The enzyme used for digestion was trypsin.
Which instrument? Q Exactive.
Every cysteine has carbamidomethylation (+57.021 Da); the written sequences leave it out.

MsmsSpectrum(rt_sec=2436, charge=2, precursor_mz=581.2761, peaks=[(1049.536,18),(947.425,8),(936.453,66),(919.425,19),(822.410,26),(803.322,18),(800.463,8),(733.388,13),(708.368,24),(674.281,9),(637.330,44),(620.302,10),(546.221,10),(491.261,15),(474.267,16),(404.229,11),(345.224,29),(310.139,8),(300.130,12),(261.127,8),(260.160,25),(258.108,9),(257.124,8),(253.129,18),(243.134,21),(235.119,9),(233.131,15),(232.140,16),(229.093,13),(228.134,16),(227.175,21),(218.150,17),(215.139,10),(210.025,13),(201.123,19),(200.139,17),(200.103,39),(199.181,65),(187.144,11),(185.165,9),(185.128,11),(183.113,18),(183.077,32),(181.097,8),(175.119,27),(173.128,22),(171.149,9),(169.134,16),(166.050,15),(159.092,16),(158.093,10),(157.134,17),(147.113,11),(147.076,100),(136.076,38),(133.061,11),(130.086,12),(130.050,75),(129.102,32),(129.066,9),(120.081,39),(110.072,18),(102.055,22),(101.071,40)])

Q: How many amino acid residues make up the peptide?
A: Number of residues: 10.

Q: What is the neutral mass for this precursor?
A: Taking the proton mass 1.00728 off the m/z and then multiplying by 2 gives 1160.538 Da.

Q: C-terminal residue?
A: Q = glutamine.

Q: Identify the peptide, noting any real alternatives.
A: M[+15.9949]PETAQEVLQ (confidence 99%)

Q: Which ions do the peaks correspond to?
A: {"Imm-Q": 101.071, "Imm-E": 102.055, "y1-H2O": 129.066, "y1-NH3": 130.050, "y1": 147.076, "b2-CH4SO": 181.097, "y2-NH3": 243.134, "y2": 260.160, "b3-CH4SO": 310.139, "b5": 546.221, "b6": 674.281, "b7": 803.322}

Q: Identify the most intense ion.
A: m/z 147.076 is assigned as y1, that is, the last residue (Q), charge 1+.

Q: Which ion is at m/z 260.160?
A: Ion: y2. m/z: 260.160. Corresponds to the last 2 residues (LQ), charge 1+.

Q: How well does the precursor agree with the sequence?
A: m/z (calc) = 581.2764; error = -0.6 ppm.